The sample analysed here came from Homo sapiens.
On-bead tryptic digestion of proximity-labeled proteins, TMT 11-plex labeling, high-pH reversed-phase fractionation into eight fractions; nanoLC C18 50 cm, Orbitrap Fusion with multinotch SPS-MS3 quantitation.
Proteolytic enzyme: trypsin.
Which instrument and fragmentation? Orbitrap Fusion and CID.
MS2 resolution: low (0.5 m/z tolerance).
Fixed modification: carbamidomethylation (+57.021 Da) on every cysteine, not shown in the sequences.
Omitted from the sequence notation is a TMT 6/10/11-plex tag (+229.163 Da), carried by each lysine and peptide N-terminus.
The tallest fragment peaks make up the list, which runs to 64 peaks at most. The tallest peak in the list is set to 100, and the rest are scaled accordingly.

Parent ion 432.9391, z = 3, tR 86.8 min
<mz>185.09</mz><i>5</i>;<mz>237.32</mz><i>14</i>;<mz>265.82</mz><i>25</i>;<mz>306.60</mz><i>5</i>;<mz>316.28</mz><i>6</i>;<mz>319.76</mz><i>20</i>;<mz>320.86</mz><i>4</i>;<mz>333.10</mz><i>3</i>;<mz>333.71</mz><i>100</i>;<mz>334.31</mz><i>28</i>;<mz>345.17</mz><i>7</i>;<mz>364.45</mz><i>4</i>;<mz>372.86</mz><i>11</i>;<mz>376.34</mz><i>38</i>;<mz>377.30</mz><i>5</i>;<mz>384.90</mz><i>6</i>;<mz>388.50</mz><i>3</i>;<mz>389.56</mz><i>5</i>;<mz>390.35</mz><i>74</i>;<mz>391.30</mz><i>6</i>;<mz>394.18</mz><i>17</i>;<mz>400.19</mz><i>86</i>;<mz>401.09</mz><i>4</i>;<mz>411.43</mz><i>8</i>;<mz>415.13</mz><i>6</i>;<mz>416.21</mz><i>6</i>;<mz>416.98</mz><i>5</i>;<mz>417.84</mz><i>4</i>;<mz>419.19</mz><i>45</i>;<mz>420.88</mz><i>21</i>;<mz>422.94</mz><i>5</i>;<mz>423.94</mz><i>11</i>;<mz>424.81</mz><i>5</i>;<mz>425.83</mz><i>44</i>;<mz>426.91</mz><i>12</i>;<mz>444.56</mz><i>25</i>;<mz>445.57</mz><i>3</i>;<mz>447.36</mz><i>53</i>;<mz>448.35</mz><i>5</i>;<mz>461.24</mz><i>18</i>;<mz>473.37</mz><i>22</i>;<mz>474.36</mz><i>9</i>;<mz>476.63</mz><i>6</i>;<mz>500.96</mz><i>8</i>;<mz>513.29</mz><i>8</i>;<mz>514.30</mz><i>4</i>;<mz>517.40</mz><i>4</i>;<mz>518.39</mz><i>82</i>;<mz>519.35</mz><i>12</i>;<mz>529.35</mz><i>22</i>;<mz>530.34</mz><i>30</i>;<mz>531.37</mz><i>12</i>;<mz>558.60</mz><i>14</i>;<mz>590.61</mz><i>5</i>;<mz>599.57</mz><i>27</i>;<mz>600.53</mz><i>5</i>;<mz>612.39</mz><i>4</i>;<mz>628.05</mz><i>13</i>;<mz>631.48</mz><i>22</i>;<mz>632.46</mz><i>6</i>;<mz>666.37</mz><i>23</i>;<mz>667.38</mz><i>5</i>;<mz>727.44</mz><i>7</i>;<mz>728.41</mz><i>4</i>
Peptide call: N[Deamidated]ALHLAAK, probability 0.99
Modified residues: deamidation on N1
Calculated monoisotopic mass: 1295.7967 Da
Cleavages seen: 6 of 7
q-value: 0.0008
Measured neutral mass: 1295.795 Da
Order not shown by the fragments: A2-L3
Ion assignments: 333.71 (b4 2+), 518.39 (y3), 390.35 (b5 2+), 447.36 (y2), 425.83 (b6 2+), 376.34 (y1), 666.37 (b4), 631.48 (y4), 529.35 (b3), 461.24 (b7 2+), 519.35 (y3 13C), 345.17 (b1), 316.28 (y4 2+), 632.46 (y4 13C), 384.90 (y5 2+), 448.35 (y2 13C), 377.30 (y1 13C), 667.38 (b4 13C)